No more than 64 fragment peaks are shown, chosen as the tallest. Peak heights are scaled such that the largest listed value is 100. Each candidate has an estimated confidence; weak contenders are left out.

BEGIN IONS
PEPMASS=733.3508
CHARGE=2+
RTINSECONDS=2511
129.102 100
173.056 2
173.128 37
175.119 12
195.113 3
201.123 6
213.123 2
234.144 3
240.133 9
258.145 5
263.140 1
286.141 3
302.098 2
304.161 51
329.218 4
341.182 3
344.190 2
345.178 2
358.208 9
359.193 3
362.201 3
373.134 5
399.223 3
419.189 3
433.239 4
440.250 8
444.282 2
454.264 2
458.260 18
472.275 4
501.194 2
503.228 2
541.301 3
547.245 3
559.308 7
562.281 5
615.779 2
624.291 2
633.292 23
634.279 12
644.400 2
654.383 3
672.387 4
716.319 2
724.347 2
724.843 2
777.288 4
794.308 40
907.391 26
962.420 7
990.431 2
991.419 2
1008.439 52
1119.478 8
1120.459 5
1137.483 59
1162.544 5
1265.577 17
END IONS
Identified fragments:
- y1, 175.119
- y2, 304.161
- y3, 419.189
- y4, 547.245
- y5, 634.279
- y6, 794.308
- y7, 907.391
- y8, 1008.439
- y9, 1137.483
- y10, 1265.577
- y10^2+, 633.292
- b2, 201.123
- b3, 329.218
- b4, 458.260
- b5, 559.308
- b6, 672.387
- b10, 1162.544
- y6-NH3, 777.288
- y8-H2O, 990.431
- y8-NH3, 991.419
- y9-H2O, 1119.478
- y9-NH3, 1120.459
- y10-H2O^2+, 624.291
- b4-H2O, 440.250
- b5-H2O, 541.301
- b6-H2O, 654.383
- a2, 173.128
- a6, 644.400
- prec-H2O^2+, 724.347
- prec-NH3^2+, 724.843
- int KE-H2O, 240.133
- int KE, 258.145
- int KET-H2O, 341.182
- int KET, 359.193
- int QDE, 373.134
- int IKET, 472.275
Sequence: SIKETIC[Carbamidomethyl]SQDER [0.99]
Chemical formula: C58H100N18O24S
Bonds covered: 10 of 11
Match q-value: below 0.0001
Source protein: Coronin-1C (Coro1c, Q9WUM4)

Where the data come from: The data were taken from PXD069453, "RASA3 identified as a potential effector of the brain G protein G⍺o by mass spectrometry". The sample was obtained from Mus musculus. Sample details: material: whole brain lysate immunoprecipitate; treatment: anti-Gαo IP, GDP; dose: 100 µM nucleotide; extract: gel plug in-gel tryptic digest. Digestion was done with trypsin. Mass spectrometer used: Q Exactive Plus.